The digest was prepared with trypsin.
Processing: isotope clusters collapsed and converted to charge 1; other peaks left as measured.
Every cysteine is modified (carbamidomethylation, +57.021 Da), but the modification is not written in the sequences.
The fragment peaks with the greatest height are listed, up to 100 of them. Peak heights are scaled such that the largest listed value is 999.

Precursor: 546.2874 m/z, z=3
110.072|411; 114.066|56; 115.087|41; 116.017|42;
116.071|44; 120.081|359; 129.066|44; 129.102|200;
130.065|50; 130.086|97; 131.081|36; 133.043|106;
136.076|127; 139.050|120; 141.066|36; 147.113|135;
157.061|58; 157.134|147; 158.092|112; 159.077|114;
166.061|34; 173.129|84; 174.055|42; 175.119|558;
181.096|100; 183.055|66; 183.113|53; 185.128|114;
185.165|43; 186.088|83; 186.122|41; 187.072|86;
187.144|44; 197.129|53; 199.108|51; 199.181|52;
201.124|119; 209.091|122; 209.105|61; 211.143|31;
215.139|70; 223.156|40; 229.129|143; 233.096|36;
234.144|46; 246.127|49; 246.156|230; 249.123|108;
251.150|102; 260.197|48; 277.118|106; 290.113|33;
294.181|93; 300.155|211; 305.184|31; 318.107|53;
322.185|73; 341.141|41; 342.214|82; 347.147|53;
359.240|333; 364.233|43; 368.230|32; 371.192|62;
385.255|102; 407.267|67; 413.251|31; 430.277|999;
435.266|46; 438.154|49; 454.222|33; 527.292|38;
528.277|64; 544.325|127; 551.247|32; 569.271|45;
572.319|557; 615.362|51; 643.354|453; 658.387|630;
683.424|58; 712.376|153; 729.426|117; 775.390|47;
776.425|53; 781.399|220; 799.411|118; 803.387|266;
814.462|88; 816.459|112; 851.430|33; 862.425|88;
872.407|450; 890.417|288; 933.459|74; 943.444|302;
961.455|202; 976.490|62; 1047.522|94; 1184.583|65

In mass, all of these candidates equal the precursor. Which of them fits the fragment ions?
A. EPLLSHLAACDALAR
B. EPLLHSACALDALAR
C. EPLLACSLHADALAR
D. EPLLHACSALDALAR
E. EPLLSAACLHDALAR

D.

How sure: 0.99
Interpreted peaks:
ion	m/z
y1	175.12
y2	246.16
y3	359.24
y4	430.28
y6	658.39
y7	729.43
y8	816.46
y9	976.49
y10	1047.52
y11	1184.58
y1-NH3	158.09
y2-NH3	229.13
y3-NH3	342.21
y4-NH3	413.25
y5-H2O	527.29
y5-NH3	528.28
b2-H2O	209.09
b5-H2O	572.32
b6-H2O	643.35
b6-H2O^2	322.19
b7-H2O	803.39
b8-H2O	890.42
b9-H2O	961.46
a2	199.11
SA-CO internal	131.08
SA-H2O internal	141.07
AL-CO internal	157.13
SA internal	159.08
AL internal	185.13
DA internal	187.07
HA internal	209.11
PL internal	211.14
LH-CO internal	223.16
LH internal	251.15
ALD internal	300.16
LLH internal	364.23
ALDA internal	371.19
imm(H)	110.07
imm(C(cam))	133.04